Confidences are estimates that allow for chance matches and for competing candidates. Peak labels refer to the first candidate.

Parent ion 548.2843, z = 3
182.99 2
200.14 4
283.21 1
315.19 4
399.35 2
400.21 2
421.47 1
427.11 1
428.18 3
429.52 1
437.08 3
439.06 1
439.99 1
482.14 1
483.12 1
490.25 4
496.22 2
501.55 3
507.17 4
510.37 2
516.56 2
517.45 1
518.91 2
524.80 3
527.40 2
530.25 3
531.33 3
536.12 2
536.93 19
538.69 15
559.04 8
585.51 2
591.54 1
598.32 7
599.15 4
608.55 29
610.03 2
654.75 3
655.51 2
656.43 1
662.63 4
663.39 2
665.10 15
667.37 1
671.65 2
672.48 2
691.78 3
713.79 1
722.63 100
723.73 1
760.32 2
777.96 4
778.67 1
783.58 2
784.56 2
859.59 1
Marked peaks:
200.14,b2
315.19,b3
428.18,b4
437.08,y8^2+
501.55,y9^2+
559.04,y10^2+
608.55,y11^2+
665.10,y12^2+
722.63,y13^2+
Hits:
#1 AQDIVDEIQAAKEGR 0.90
Calculated monoisotopic mass: 1641.8322 Da | Error: -0.7 ppm | Share of listed intensity explained: 57% | Backbone bonds with an ion: 6 of 14 | Neutral mass: 1641.831 Da | Residues whose order the peaks leave open: A1-Q2, I8-R15

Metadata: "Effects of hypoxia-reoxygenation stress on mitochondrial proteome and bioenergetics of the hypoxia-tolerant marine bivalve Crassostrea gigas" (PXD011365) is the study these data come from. Sampled organism(s): Magallana gigas. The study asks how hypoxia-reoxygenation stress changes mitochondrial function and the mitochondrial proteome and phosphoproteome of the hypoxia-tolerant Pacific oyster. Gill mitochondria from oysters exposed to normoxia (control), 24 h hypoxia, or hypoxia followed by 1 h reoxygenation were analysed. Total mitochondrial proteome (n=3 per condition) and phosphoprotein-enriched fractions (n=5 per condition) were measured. Protease used: trypsin. Precursor fragmentation: CID. Fragment tolerance: 0.5 m/z.